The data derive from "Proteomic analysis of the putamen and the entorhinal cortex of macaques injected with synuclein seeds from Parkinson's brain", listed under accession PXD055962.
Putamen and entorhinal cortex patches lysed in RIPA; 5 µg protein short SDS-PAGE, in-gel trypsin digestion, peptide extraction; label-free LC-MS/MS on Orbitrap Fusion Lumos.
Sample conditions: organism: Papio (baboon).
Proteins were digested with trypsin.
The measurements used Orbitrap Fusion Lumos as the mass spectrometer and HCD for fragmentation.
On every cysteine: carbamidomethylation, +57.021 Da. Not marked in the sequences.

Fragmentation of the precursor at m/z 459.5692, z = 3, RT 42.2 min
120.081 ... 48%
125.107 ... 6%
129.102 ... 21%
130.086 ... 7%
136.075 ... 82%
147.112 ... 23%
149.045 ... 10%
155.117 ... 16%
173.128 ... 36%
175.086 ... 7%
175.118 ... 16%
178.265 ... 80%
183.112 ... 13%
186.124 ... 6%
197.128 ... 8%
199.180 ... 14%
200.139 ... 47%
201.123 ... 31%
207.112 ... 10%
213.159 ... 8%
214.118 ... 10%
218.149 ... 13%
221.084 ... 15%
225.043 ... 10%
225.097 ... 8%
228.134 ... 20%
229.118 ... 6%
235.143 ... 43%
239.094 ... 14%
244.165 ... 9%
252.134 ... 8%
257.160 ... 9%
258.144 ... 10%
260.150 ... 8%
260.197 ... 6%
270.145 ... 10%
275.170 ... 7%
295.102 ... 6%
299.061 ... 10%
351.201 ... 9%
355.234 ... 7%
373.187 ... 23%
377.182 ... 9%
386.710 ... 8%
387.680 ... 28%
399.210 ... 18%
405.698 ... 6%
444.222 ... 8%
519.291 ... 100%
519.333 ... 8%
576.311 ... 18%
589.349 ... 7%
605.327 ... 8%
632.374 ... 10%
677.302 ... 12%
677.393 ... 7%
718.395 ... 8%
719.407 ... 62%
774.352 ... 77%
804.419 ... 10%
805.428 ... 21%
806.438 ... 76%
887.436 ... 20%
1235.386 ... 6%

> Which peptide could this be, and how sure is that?
YVNILPYDHSR
P(correct): 99%

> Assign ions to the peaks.
136.075 -> imm. Y | 175.118 -> y1 | 235.143 -> a2 | 377.182 -> b3 | 387.680 -> y6 2+ | 399.210 -> y3 | 444.222 -> y7 2+ | 677.302 -> y5 | 774.352 -> y6 | 887.436 -> y7